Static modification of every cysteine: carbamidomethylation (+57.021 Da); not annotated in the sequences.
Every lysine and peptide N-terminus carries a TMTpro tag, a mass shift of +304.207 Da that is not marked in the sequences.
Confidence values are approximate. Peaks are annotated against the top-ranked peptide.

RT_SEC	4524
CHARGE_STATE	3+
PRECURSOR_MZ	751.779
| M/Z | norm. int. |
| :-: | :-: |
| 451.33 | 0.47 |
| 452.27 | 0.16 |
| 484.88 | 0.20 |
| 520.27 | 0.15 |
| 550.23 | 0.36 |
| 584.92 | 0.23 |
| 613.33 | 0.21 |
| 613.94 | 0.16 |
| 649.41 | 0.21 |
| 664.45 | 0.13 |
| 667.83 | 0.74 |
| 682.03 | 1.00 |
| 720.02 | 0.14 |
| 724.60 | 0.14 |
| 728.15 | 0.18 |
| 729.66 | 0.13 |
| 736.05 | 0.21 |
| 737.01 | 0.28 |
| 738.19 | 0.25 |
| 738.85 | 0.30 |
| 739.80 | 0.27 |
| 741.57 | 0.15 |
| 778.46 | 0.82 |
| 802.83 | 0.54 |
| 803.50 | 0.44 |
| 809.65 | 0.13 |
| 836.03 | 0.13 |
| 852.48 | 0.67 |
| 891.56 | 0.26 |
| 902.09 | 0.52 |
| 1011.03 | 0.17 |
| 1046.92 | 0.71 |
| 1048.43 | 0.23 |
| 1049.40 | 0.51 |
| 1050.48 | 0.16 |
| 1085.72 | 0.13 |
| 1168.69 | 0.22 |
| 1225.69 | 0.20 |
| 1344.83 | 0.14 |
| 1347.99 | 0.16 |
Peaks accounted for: y1 = 451.33, y2 = 550.23, y3 = 649.41, y4 = 778.46, y5 = 891.56, y7 = 1085.72, b7(2+) = 484.88, b8(2+) = 520.27, b9 = 1168.69, b9(2+) = 584.92, b10 = 1225.69, b10(2+) = 613.33, b11(2+) = 682.03, b12(2+) = 738.85, b13(2+) = 802.83, b14(2+) = 852.48, b15(2+) = 902.09, b12-H2O(2+) = 729.66, y1 13C = 452.27
Leading candidate: TALHVAAAEGHIEVVK
How sure: 99%
Modifications: only the fixed ones | Elemental formula: C89[13C]14H171N23[15N]4O28 | Theoretical neutral mass: 2252.3138 Da | Matched intensity: 56% | Cleavages seen: 9 of 15 | Protein: Glutaminase liver isoform, mitochondrial (Gls2, Q571F8)

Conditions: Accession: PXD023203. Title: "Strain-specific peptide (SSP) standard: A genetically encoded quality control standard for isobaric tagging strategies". Species: Mus musculus. Conditions of this sample: material: liver; mixed channels: liver from 8 mouse strains (129S1/SvImJ, A/J, C57BL/6J, CAST/EiJ, NOD/ShiLtJ, NZO/HlLtJ, PWK/PhJ, WSB/EiJ). Peptides were produced with trypsin as the protease. For these measurements the instrument was Orbitrap Eclipse and fragmentation was done by CID. The fragment scans are low resolution (about ±0.5 m/z).